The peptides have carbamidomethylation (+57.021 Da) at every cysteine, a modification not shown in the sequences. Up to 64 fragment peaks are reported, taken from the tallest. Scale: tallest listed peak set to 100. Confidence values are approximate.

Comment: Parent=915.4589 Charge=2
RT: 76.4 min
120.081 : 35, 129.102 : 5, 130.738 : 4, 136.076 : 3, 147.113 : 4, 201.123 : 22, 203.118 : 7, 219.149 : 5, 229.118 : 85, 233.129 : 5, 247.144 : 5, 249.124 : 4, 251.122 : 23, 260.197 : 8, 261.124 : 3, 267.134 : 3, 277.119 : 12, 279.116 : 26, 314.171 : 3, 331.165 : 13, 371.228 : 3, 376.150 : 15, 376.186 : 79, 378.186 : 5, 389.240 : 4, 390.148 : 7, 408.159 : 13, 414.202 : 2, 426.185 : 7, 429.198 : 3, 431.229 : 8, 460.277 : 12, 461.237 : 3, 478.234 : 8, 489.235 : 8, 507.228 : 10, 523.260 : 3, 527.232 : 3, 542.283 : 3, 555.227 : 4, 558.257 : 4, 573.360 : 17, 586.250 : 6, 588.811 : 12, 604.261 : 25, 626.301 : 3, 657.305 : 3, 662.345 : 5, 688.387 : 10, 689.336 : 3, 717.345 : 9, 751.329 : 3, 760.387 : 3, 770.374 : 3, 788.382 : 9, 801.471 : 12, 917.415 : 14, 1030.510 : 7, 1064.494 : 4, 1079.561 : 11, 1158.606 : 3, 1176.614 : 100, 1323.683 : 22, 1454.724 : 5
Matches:
1. VEFMFPYDLDLAELK - 99%
Mods: none | Chemical formula: C87H128N16O25S | Monoisotopic mass: 1828.8957 Da | Mass error: +4.1 ppm | Explained intensity: 83% | Residues whose order the peaks leave open: V1-E2, Y7-D8
Assigned peaks: 120.081 [immonium F], 129.102 [y1-18], 136.076 [immonium Y], 147.113 [y1], 201.123 [a2], 229.118 [b2], 233.129 [int(PY-28)], 249.124 [int(EF-28)], 251.122 [int(FM-28)], 260.197 [y2], 261.124 [int(PY)], 277.119 [int(EF)], 279.116 [int(FM)], 314.171 [int(LAE)], 371.228 [y3-18], 376.150 [int(PYD)], 376.186 [b3], 389.240 [y3], 390.148 [int(EFM-18)], 408.159 [int(EFM)], 426.185 [int(FMF)], 429.198 [int(DLAE)], 460.277 [y4], 489.235 [int(PYDL)], 507.228 [b4], 555.227 [int(EFMF)], 573.360 [y5], 588.811 [y10^2], 604.261 [int(PYDLD)], 662.345 [y11^2], 688.387 [y6], 717.345 [int(PYDLDL)], 801.471 [y7], 1079.561 [y9], 1158.606 [y10-18], 1176.614 [y10], 1323.683 [y11], 1454.724 [y12]

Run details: Proteins were proteolysed with trypsin. Run on Orbitrap Exploris 480, fragmented with HCD.